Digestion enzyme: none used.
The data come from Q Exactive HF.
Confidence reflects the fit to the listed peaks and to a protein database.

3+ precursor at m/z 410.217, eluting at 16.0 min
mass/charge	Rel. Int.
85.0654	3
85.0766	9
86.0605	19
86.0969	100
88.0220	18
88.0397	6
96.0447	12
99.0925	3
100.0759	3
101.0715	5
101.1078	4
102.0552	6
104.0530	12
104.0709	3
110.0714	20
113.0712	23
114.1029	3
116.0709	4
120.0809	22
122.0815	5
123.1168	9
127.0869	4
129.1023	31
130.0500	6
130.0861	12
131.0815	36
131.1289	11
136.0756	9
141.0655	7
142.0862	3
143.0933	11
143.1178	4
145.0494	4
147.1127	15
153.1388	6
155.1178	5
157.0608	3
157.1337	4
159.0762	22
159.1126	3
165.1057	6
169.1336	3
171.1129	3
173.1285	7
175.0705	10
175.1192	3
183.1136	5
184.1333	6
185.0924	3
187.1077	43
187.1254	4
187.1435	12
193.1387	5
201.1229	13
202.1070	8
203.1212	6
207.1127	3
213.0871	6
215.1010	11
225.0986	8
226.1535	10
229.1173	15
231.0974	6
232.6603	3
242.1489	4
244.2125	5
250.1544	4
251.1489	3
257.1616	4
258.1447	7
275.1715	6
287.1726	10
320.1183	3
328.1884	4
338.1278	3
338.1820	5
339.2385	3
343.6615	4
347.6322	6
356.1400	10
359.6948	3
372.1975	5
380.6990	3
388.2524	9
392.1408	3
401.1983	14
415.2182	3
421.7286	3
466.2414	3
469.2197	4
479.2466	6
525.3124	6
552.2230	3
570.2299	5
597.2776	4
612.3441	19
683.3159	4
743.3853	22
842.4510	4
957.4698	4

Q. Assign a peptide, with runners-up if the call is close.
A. GTLDVMSHIQK
Conf.: 99%

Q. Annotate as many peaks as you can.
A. 147.1127 [y1], 275.1715 [y2], 388.2524 [y3], 525.3124 [y4], 612.3441 [y5], 743.3853 [y6], 372.1975 [y6^2], 842.4510 [y7], 421.7286 [y7^2], 957.4698 [y8], 479.2466 [y8^2], 159.0762 [b2], 129.1023 [y1-H2O], 130.0861 [y1-NH3], 257.1616 [y2-H2O], 258.1447 [y2-NH3], 141.0655 [b2-H2O], 131.0815 [a2], 328.1884 [internal LDV], 338.1278 [internal MSH-H2O], 338.1820 [internal SHI], 356.1400 [internal MSH], 466.2414 [internal SHIQ], 469.2197 [internal MSHI], 86.0969 [immonium L/I], 88.0397 [immonium D], 101.0715 [immonium Q], 101.1078 [immonium K], 104.0530 [immonium M], 110.0714 [immonium H]

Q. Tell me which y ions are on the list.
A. y1, y2, y3, y4, y5, y6, y7 and y8.

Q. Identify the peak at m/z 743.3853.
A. Ion: y6. m/z: 743.3853. Corresponds to the last 6 residues (MSHIQK), charge 1+.

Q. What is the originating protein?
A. GPI alpha-1,2-mannosyltransferase 3 (PIGB, Q92521), residues 410 to 420.